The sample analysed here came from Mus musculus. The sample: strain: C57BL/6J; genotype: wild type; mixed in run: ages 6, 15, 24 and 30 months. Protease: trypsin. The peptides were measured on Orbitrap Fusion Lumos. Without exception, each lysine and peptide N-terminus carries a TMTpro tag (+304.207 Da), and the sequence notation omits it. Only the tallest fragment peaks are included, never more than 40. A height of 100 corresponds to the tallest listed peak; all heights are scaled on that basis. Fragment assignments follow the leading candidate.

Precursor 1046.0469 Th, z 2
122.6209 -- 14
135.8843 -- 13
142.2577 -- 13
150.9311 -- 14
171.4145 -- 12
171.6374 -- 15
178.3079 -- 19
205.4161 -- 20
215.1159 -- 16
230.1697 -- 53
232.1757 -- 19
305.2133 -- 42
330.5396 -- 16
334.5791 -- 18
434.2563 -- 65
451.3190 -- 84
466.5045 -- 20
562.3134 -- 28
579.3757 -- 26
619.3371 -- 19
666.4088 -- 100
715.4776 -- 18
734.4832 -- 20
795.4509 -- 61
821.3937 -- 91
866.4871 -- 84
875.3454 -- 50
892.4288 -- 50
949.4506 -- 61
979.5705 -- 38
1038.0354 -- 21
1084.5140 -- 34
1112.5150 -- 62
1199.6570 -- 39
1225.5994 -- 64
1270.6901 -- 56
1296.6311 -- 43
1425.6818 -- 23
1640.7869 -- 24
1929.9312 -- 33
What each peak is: 451.3190 y1; 579.3757 y2; 666.4088 y3; 795.4509 y4; 866.4871 y5; 979.5705 y6; 1199.6570 y8; 1270.6901 y9; 434.2563 b1; 562.3134 b2; 619.3371 b3; 821.3937 b5; 892.4288 b6; 949.4506 b7; 1112.5150 b8; 1225.5994 b9; 1296.6311 b10; 1425.6818 b11; 1084.5140 a8; 305.2133 tag ion
Peptide candidates:
* EQGSDAGYLAESQK | very high
Calculated monoisotopic mass: 2090.0777 Da
Mass error: +0.7 ppm
Intensity explained: 71%
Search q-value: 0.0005
Source protein: Trifunctional enzyme subunit alpha, mitochondrial (Hadha, Q8BMS1)
Residues: 313-326
Termini: one end was not made by the enzyme
Residues whose order the peaks leave open: S4-D5